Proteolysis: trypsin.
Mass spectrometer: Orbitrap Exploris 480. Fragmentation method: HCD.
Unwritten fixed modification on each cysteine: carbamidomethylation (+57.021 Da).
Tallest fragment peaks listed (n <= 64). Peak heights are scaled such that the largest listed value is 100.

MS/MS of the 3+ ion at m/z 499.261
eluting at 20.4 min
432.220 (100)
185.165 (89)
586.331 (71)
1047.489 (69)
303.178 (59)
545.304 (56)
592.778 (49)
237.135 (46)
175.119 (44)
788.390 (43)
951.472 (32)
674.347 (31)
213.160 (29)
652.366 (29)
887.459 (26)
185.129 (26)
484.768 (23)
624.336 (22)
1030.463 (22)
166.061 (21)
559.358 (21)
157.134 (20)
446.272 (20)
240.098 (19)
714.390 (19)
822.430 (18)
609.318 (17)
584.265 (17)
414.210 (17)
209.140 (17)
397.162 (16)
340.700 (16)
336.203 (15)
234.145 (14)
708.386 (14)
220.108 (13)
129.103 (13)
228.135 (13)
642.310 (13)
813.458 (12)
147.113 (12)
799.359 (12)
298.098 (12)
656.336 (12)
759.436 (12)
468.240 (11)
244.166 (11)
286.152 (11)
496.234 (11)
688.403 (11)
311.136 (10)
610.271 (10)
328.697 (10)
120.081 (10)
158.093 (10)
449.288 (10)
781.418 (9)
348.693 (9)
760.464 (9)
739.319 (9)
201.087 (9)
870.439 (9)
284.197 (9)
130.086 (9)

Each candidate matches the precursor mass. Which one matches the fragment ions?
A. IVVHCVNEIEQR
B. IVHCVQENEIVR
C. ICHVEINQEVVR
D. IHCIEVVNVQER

Answer: A
Per candidate, the matched b and y ions number 16 for A, 5 for B, 1 for C and 2 for D.

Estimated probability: 99%
Assignments:
y1-NH3: 158.093
y1: 175.119
a2: 185.165
int(VH-CO): 209.140
b2: 213.160
int(VH): 237.135
y2-NH3: 286.152
int(HC): 298.098
y2: 303.178
int(VVH): 336.203
y3-H2O: 414.210
y3: 432.220
b4: 449.288
int(VVHC): 496.234
y4: 545.304
y9-NH3++: 584.265
y9++: 592.778
b5: 609.318
y10++: 642.310
y5-H2O: 656.336
y5: 674.347
b6: 708.386
y6: 788.390
b7: 822.430
y7-NH3: 870.439
y7: 887.459
b8: 951.472
y8-NH3: 1030.463
y8: 1047.489